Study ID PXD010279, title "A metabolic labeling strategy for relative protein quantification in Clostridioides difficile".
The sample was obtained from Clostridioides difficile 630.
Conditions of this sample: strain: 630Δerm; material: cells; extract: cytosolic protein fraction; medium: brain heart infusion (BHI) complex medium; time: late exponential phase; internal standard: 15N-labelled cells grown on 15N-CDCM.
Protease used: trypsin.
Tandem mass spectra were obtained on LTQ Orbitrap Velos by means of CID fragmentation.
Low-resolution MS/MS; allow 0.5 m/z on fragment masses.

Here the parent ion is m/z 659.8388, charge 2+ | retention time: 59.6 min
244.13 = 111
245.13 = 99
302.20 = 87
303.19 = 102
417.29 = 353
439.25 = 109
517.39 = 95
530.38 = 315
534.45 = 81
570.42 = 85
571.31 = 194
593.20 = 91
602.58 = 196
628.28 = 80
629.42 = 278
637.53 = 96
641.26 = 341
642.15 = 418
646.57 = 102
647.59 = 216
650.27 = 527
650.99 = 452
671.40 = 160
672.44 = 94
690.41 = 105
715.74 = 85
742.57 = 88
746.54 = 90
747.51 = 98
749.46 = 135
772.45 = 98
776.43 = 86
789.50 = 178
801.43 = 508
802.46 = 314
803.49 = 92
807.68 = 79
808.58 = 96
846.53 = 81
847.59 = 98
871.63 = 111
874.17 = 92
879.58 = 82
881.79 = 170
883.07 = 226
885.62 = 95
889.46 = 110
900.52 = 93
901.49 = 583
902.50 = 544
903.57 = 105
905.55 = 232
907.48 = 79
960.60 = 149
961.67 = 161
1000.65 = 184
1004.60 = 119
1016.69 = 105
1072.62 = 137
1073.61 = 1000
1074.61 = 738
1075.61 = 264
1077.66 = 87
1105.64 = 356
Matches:
  NGFEELVLNQR (prob. 99%)
Chemical formula: C57H91N17O19
Calculated mass: 1317.6677 Da
Precursor mass error: -3.5 ppm
Explained intensity: 19%
Species: Clostridioides difficile
Order not shown by the fragments: N1-F3, Q10-R11
Ion assignments:
* 650.99 = precursor-H2O++
* 417.29 = y3
* 530.38 = y4
* 629.42 = y5
* 1000.65 = y8
* 789.50 = b7
* 871.63 = y7
* 1016.69 = b9
* 690.41 = b6
* 303.19 = y2
* 772.45 = b7-NH3
* 742.57 = y6
* 302.20 = b3-NH3